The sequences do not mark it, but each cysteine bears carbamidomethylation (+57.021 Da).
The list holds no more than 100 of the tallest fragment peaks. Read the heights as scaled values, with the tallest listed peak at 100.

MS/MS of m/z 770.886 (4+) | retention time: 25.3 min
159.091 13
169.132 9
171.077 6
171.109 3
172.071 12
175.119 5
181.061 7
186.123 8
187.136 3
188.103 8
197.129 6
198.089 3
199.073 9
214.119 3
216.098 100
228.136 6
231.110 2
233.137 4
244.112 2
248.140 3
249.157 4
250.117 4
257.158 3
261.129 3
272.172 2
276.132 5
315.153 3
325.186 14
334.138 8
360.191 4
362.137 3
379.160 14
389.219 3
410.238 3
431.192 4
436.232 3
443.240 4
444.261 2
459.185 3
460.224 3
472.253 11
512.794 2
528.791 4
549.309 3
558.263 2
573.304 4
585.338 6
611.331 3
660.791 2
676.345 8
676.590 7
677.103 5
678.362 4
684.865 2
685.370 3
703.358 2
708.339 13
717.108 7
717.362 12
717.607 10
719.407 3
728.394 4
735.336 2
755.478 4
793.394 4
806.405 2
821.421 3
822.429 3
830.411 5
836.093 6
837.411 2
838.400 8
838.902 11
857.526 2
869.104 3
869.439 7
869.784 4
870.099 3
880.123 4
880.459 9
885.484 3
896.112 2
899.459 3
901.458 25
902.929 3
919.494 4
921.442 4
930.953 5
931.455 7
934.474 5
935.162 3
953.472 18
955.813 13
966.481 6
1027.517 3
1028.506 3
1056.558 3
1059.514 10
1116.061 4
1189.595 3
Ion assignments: y1 = 175.119, y3 = 436.232, y4 = 549.309, y5 = 678.362, y8 = 919.494, y9 = 1056.558, y9 2+ = 528.791, y12 2+ = 708.339, y14 2+ = 838.400, y16 2+ = 930.953, y17 2+ = 966.481, y18 2+ = 1059.514, y19 2+ = 1116.061, y20 2+ = 1189.595, y20 3+ = 793.394, y21 3+ = 836.093, y22 3+ = 869.104, y23 3+ = 901.458, y23 4+ = 676.345, y24 3+ = 955.813, y24 4+ = 717.108, b2 = 216.098, b3 = 379.160, b12 2+ = 703.358, b24 3+ = 931.455, y17-CH4SO 2+ = 934.474, y18-CH4SO 2+ = 1027.517, b2-H2O = 198.089, b2-NH3 = 199.073, b3-NH3 = 362.137, b4-NH3 = 459.185, b5-NH3 = 558.263, a2 = 188.103, PV-CO internal = 169.132, GK internal = 186.123, PV internal = 197.129, VQ internal = 228.136, QF-CO internal = 248.140, QF internal = 276.132, PVQ internal = 325.186, YPV internal = 360.191, QFI internal = 389.219, WAGK internal = 443.240, PVQF internal = 472.253, PVQFI internal = 585.338, W immonium = 159.091, y23 4+ M+1 = 676.590, y24 4+ M+1 = 717.362, y24 4+ M+2 = 717.607, y14 2+ M+1 = 838.902, y22 3+ M+1 = 869.439
Proposed peptide: TNYPVQFIWAGKPYPM(ox)DHGAIEIFNR (confidence 0.99)
Mods: oxidation on M16 | Cleavages seen: 18 of 25 | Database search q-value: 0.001 | From protein: Alpha-glucan phosphorylase (Amuc_0235, B2UMC9) | Position in protein: 381-406 | Organism: Akkermansia muciniphila | Stretches of unproven order: T1-N2, G11-K12, P13-Y14, P15-D17, G19-I21

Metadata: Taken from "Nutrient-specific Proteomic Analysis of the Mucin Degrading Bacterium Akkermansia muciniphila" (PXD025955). The sample analysed here came from Akkermansia muciniphila ATCC BAA-835. Conditions of this sample: strain: ATCC BAA-835; material: whole cells. Peptides were generated by digestion with trypsin.